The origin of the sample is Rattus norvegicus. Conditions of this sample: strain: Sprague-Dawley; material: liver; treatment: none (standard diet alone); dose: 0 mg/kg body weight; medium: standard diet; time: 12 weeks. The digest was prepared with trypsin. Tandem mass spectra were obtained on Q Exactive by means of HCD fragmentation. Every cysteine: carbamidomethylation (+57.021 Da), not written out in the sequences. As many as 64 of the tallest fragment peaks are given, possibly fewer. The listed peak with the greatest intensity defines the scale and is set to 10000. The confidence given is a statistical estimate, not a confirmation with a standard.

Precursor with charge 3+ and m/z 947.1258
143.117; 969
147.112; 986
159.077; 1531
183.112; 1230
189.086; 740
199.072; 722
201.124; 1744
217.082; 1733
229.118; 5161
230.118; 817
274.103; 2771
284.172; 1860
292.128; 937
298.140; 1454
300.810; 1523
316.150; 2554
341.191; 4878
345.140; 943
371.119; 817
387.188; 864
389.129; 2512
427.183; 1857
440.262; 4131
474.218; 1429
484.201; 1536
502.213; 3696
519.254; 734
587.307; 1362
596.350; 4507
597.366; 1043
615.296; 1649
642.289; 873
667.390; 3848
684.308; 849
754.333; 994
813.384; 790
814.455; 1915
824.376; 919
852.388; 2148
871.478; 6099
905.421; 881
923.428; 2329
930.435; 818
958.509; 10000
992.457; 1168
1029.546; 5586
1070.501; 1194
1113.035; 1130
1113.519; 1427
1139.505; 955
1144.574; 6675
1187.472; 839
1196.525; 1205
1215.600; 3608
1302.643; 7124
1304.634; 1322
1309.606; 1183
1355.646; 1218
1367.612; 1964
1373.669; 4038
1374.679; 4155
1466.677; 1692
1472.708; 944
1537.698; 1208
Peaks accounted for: 147.112 -> y(1), 159.077 -> int. TG, 189.086 -> int. SE-CO, 199.072 -> int. SE-H2O, 201.124 -> a(2), 217.082 -> int. SE, 229.118 -> b(2), 274.103 -> int. SEG, 284.172 -> y(2), 292.128 -> int. SGF, 298.140 -> b(3)-H2O, 316.150 -> b(3), 341.191 -> y(3), 345.140 -> int. ASAD, 387.188 -> int. SEGI, 389.129 -> int. DSEG, 427.183 -> b(4)-H2O, 440.262 -> y(4), 474.218 -> a(5), 484.201 -> b(5)-H2O, 502.213 -> b(5), 587.307 -> a(6), 596.350 -> y(6), 615.296 -> b(6), 667.390 -> y(7), 684.308 -> b(13)++, 814.455 -> y(8), 871.478 -> y(9), 958.509 -> y(10), 1029.546 -> y(11), 1113.035 -> y(23)++, 1144.574 -> y(12), 1215.600 -> y(13), 1302.643 -> y(14), 1367.612 -> b(13), 1373.669 -> y(15), 1374.679 -> y(15) isotope, 1466.677 -> b(14)
Interpretation: IDSEGISQNHTGQVASADASGFAGVVGHK (99%)
Error: +0.8 ppm
Matched intensity: 79%
Backbone bonds with an ion: 19 of 28
Protein match: Peroxisomal multifunctional enzyme type 2 (Hsd17b4, P97852)
Protein positions: 302-330
Organism: Rattus norvegicus
Residues whose order the peaks leave open: I1-D2, E4-G5, S7-Q13, G24-V25